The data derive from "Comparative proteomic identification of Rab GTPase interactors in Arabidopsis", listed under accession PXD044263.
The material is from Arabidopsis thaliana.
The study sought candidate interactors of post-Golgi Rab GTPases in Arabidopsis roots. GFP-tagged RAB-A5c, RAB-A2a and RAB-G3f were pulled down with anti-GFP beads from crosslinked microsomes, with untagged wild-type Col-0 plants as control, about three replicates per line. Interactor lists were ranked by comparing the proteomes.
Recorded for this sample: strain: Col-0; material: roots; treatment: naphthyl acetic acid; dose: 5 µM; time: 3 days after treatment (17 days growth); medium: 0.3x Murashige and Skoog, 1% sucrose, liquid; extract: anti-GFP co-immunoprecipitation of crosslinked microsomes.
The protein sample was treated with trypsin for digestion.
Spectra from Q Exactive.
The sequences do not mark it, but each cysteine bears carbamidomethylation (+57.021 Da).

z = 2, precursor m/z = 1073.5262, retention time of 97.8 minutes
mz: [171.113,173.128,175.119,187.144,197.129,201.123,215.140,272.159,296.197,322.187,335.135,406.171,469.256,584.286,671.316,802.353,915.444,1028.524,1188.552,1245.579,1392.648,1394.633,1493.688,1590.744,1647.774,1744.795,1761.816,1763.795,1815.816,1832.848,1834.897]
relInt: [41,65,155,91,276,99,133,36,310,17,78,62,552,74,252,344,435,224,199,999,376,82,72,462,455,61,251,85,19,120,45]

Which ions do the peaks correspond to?
175.12	y1
322.19	y2
469.26	y3
584.29	y4
671.32	y5
802.35	y6
915.44	y7
1028.52	y8
1188.55	y9
1245.58	y10
1392.65	y11
1493.69	y12
1590.74	y13
1647.77	y14
1761.82	y15
1832.85	y16
215.14	b2
1744.80	y15-NH3
1815.82	y16-NH3
197.13	b2-H2O
296.20	b3-H2O
187.14	a2
171.11	internal VA
173.13	internal TV-CO
201.12	internal TV
272.16	internal TVA

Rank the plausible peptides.
ITVANGPTFGCILMSDFFR (confident)